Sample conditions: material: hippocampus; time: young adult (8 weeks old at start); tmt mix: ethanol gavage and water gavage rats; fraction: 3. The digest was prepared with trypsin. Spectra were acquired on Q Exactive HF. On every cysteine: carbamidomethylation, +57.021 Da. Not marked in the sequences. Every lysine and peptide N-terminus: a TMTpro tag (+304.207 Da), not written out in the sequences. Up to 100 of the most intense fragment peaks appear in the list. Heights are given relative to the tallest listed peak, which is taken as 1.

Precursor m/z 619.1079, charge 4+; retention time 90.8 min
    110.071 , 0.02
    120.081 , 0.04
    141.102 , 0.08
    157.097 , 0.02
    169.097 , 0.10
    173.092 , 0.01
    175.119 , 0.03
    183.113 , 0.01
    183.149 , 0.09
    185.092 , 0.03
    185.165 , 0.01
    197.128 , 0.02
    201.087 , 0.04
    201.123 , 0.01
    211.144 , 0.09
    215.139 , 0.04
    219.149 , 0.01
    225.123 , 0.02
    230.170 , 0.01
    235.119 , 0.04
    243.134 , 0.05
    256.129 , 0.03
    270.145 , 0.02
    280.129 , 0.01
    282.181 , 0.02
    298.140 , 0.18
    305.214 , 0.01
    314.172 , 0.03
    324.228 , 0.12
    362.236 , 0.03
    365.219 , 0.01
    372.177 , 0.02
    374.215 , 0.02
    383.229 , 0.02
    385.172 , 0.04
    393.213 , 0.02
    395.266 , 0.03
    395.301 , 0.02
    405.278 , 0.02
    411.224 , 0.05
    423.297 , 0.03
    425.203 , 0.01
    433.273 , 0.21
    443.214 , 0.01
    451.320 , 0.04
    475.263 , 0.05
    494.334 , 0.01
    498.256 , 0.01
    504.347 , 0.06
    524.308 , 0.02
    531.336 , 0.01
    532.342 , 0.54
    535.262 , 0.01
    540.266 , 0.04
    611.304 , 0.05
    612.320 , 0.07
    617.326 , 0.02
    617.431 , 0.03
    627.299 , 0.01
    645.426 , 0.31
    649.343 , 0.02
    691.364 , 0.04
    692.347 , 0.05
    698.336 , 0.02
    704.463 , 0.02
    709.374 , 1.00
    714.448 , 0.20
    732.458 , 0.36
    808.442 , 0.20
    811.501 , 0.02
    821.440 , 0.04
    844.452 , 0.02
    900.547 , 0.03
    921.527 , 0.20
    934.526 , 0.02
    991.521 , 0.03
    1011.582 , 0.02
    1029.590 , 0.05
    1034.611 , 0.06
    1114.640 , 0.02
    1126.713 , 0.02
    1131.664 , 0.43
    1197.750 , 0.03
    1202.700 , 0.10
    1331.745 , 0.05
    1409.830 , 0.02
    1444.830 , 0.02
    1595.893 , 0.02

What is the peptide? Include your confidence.
#1 GAVISPAELEAPILVPHTAQR, confident

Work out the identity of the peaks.
709.374: y6 | 532.342: b3 | 1131.664: y10 | 732.458: b5 | 645.426: b4 | 433.273: b2 | 714.448: b5-H2O | 808.442: y7 | 921.527: y8 | 298.140: PAE internal | 324.228: PIL internal | 1202.700: y11 | 169.097: PA internal | 211.144: PI internal | 183.149: PI-CO internal | 141.102: PA-CO internal | 612.320: y5 | 504.347: a3 | 1034.611: y9 | 243.134: EL internal | 411.224: PAEL internal | 692.347: y6-NH3 | 1029.590: b8 | 475.263: y4 | 1331.745: y12 | 611.304: PAELEA internal | 540.266: PAELE internal | 215.139: EL-CO internal | 201.087: AE internal | 235.119: PH internal | 385.172: SPAE internal | 691.364: y6-H2O | 900.547: b7 | 256.129: SPA internal | 423.297: PILV internal | 395.266: APIL internal | 362.236: b1 | 185.092: SP internal | 314.172: AEL internal | 617.431: a4 | 175.119: y1 | 405.278: a2 | 282.181: API internal | 157.097: SP-CO internal | 704.463: a5 | 811.501: b6-H2O | 1011.582: b8-H2O | 110.071: imm. H | 197.128: VP internal | 372.177: ELE internal | 225.123: EL-H2O internal | 1444.830: y13 | 374.215: y3 | 1114.640: y10-NH3 | 183.113: IS-H2O internal | 173.092: TA internal | 443.214: AELE internal | 305.214: whole tag | 201.123: IS internal | 280.129: PAE-H2O internal | 535.262: PHTAQ internal

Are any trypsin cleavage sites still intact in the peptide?
No missed cleavages.